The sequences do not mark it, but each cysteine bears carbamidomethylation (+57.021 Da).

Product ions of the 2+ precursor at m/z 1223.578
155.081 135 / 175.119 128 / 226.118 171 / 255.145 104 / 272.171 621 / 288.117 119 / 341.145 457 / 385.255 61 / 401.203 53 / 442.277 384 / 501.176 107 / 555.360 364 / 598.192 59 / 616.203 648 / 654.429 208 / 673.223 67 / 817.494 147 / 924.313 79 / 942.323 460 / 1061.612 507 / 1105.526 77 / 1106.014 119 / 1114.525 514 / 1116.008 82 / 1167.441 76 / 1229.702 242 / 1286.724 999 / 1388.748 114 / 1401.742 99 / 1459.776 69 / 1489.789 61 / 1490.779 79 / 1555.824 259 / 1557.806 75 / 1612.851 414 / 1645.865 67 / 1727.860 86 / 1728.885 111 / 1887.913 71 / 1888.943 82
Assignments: 175.12 -> y1 +R; 272.17 -> y2 +P; 385.26 -> y3 +L; 442.28 -> y4 +G; 555.36 -> y5 +L; 654.43 -> y6 +V; 817.49 -> y7 +Y; 1061.61 -> y9 +PF; 1229.70 -> y11 +PA; 1286.72 -> y12 +G; 1401.74 -> y13 +D; 1555.82 -> y15 +PG; 1612.85 -> y16 +G; 1727.86 -> y17 +D; 1887.91 -> y18 +C; 1114.53 -> y22^2; 255.15 -> y2-NH3; 1105.53 -> y22-H2O^2; 1106.01 -> y22-NH3^2; 155.08 -> int PG; 226.12 -> int APG; 341.15 -> int PGAD; 501.18 -> int PGADC; 616.20 -> int PGADCD
Top candidate: FAPGADCDGPGDGPAPFYVLGLPR
P(correct): 0.99
Modifications: only the fixed ones
Explained intensity: 81%
Backbone bonds with an ion: 16 of 23
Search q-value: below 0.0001
Observed mass: 2445.141 Da
Order taken from the database: F1-A2, P3-D6, P10-G11, P14-A15, P16-F17

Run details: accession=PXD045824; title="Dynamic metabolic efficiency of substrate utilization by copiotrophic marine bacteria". The study's record names Alteromonas macleodii and Ruegeria pomeroyi DSS-3. The sample: strain: DSS-3; material: cells; medium: glucose + acetate. Proteolytic enzyme: trypsin. Spectrometer: Orbitrap Fusion.